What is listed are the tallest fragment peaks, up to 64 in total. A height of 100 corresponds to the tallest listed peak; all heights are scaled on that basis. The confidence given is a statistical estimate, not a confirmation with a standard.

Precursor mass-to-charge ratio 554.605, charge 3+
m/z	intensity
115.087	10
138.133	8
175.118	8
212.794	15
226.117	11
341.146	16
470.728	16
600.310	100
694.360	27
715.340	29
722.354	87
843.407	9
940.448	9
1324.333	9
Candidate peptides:
1) TERTPHPQDPAEGAR 90%
Mods: none
Intensity explained: 88%
Neutral mass: 1660.793 Da
Order not shown by the fragments: T1-H6, P10-A14
Assignments:
175.118  y1
226.117  int PQ
341.146  int PQD
470.728  y9 2+
600.310  y6
694.360  a6
715.340  y7
722.354  b6
843.407  y8
940.448  y9

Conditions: The biological material was derived from Microbacterium sp. Experimental condition: strain: Viu2A. Cleaved with trypsin. What were the spectra measured on? Q Exactive HF.